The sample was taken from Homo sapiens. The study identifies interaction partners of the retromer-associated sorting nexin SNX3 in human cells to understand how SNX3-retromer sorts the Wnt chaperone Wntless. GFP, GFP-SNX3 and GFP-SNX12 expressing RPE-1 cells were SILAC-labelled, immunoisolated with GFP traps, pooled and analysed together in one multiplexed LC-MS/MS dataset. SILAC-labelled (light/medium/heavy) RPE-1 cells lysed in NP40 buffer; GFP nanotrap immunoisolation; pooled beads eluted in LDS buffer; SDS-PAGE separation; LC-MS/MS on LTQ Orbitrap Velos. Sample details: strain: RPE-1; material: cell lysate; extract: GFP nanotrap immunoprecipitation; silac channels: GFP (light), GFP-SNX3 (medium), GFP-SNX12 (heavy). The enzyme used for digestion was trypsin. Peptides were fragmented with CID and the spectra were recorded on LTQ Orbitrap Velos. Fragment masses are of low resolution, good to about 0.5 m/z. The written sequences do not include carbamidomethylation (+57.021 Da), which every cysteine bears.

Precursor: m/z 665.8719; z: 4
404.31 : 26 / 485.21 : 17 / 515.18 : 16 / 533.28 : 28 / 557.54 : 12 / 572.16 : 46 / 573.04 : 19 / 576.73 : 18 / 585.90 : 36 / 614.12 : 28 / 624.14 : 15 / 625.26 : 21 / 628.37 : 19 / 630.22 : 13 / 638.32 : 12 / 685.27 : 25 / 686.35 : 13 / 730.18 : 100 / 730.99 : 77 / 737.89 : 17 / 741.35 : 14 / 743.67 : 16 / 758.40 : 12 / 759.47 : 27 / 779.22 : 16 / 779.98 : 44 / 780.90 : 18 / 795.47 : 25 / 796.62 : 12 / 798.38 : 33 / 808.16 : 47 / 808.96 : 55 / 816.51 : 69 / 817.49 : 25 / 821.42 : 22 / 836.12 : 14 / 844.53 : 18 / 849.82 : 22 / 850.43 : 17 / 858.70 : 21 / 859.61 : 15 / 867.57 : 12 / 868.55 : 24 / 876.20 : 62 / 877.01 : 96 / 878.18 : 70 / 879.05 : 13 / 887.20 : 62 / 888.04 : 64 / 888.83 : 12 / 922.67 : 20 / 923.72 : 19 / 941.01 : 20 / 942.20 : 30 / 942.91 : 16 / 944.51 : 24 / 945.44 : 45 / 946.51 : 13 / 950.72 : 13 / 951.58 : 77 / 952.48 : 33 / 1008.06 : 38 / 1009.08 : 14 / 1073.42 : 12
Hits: {"IVSR[Label:13C(6)15N(4)]PEELR[Label:13C(6)15N(4)]EDDVGTGAGLLEIK[Label:13C(6)15N(2)]K[Label:13C(6)15N(2)]": 0.99}
Molecular formula: C89[13C]24H194N20[15N]12O39
Matched intensity: 26%
Observed mass: 2659.458 Da
Residues the ladder does not order: I1-E7, L8-D12, G14-T15, G16-A17, I22-K24
Ion assignments:
404.31	y3
533.28	y4
628.37	y5-H2O
730.18	b12^2+
759.47	y6
779.98	b13^2+
816.51	y7
817.49	y7 isotope
821.42	b7
944.51	y9
951.58	b18^2+
1008.06	b19^2+